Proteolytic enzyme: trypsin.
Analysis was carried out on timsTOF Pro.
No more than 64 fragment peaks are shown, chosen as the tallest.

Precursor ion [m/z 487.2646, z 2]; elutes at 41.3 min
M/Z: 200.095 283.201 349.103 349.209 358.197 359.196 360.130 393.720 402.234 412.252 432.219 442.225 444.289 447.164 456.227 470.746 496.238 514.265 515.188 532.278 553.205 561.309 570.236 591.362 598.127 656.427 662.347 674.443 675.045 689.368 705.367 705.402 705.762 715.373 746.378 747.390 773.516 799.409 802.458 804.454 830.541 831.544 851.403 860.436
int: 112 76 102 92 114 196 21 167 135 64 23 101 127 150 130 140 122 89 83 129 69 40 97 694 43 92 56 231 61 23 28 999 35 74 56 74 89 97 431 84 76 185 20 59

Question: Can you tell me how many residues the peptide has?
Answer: 9 amino acid residues.

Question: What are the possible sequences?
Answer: {"GNPNFGLVR": 0.99}

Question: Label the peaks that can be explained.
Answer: 444.289 (y4+); 570.236 (b6-NH3+); 591.362 (y5+); 705.402 (y6+); 799.409 (b8+); 802.458 (y7+)

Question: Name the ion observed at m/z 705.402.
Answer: Peak at m/z 705.402, assigned y6+: the last 6 residues (NFGLVR), charge 1+.

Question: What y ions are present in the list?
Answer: y4, y5, y6 and y7.